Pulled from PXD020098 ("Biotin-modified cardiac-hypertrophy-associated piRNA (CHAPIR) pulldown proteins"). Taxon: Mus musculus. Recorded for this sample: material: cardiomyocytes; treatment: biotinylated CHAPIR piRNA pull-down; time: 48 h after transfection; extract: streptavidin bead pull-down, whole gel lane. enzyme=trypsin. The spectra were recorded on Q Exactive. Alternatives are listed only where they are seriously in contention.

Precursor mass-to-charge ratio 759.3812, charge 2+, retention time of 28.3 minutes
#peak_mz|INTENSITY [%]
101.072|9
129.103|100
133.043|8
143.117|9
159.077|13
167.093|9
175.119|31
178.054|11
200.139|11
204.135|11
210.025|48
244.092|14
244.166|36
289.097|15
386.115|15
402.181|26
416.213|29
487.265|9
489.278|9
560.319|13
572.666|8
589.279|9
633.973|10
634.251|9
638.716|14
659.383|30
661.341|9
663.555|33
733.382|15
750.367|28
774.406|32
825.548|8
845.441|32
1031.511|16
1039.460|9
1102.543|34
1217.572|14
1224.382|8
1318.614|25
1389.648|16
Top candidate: KATDAE(cam)ADVASLNR, highly likely
Modifications: carbamidomethylation on E6 | Molecular formula: C61H104N20O25 | Monoisotopic mass: 1516.7481 Da | Mass error: -0.2 ppm | Explained intensity: 43% | Backbone bonds with an ion: 11 of 13 | Observed mass: 1516.748 Da
Ion assignments: 159.077 is AS internal, 175.119 is y1, 200.139 is b2, 416.213 is b4, 489.278 is y4, 560.319 is y5, 659.383 is y6, 750.367 is p-H2O^2+, 774.406 is y7, 845.441 is y8, 1031.511 is y9, 1102.543 is y10, 1217.572 is y11, 1318.614 is y12, 1389.648 is y13